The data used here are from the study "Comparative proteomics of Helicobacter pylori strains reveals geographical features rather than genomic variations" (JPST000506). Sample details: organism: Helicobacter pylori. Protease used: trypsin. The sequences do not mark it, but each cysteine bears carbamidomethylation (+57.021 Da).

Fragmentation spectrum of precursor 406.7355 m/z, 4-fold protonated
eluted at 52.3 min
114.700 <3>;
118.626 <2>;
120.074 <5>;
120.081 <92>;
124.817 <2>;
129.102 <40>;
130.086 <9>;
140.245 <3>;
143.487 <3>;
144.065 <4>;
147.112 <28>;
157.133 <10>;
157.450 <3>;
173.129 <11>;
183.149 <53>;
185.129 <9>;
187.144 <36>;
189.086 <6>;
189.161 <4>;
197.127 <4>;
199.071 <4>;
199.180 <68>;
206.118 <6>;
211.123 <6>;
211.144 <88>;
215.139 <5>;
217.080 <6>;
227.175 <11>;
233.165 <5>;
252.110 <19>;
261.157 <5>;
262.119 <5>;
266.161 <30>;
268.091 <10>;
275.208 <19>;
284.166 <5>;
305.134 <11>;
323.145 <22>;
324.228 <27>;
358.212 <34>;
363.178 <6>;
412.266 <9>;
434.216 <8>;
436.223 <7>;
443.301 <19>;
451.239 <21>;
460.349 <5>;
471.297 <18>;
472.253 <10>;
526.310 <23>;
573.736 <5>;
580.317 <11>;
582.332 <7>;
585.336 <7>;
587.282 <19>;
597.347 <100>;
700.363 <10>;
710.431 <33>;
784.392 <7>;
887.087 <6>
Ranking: {"LPLFNDTLIANHKK": "secure, 99%"}
Modified residues: none
Monoisotopic mass: 1622.9144 Da
Cleavages seen: 11 of 13
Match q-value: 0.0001
Protein: RNA polymerase sigma factor RpoD (rpoD, P55993)
Position in protein: 352-365
Measured neutral mass: 1622.913 Da
Residues the ladder does not order: L1-P2, T7-L8
Marked peaks:
* 120.081 = imm F
* 129.102 = y1-H2O
* 130.086 = y1-NH3
* 147.112 = y1
* 157.133 = internal IA-CO
* 183.149 = a2
* 185.129 = internal IA
* 187.144 = internal TL-CO
* 189.086 = internal DT-CO
* 197.127 = internal TL-H2O
* 199.071 = internal DT-H2O
* 199.180 = internal LI-CO
* 211.144 = b2
* 215.139 = internal TL
* 217.080 = internal DT
* 227.175 = internal LI
* 233.165 = internal LF-CO
* 252.110 = internal NH
* 261.157 = internal LF
* 262.119 = internal FN
* 266.161 = internal HK
* 275.208 = y2
* 323.145 = internal ANH
* 324.228 = b3
* 358.212 = internal PLF
* 412.266 = y3
* 443.301 = a4
* 451.239 = internal ANHK
* 471.297 = b4
* 472.253 = internal PLFN
* 526.310 = y4
* 580.317 = y5-NH3
* 585.336 = b5
* 587.282 = internal PLFND
* 597.347 = y5
* 700.363 = b6
* 710.431 = y6
* 784.392 = b7-NH3